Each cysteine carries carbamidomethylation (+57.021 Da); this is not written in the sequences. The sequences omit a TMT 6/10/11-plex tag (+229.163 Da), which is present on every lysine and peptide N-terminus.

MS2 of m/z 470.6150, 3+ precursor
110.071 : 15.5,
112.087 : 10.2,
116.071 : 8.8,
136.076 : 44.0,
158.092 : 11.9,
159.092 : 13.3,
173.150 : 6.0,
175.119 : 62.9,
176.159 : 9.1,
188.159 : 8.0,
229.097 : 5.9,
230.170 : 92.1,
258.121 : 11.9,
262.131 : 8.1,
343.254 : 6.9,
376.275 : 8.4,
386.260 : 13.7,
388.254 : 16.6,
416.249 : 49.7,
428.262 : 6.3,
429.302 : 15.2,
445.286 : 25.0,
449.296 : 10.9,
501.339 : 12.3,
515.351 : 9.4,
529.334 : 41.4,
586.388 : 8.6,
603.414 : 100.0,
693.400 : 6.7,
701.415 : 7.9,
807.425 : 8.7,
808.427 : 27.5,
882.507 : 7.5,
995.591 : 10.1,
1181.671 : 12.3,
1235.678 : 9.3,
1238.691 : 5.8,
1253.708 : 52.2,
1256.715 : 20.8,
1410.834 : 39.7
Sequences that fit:
1. WLYDAKR: 95%
Elemental formula: C61[13C]8H106N14[15N]2O15
Protein's organism: Homo sapiens
Measured neutral mass: 1408.823 Da
Explained peaks: 175.12 = y_1, 603.41 = y_3, 416.25 = b_1, 529.33 = b_2, 807.43 = b_4, 158.09 = y_1-17, 515.35 = y_2-17, 586.39 = y_3-17, 701.42 = y_4-17, 388.25 = a_1, 501.34 = a_2, 429.30 = int(AK), 112.09 = Imm-R-17, 136.08 = Imm-Y, 159.09 = Imm-W, 230.17 = whole tag

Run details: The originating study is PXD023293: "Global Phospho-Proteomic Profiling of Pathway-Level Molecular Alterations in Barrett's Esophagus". The sample was taken from Homo sapiens. Sample conditions: material: esophageal biopsy; multiplexed: Barrett's esophagus, paired adjacent normal and non-Barrett's control biopsies. Digested with trypsin. Instrument: Q Exactive HF-X. Fragments with a clear isotope pattern were recalculated as singly charged ions.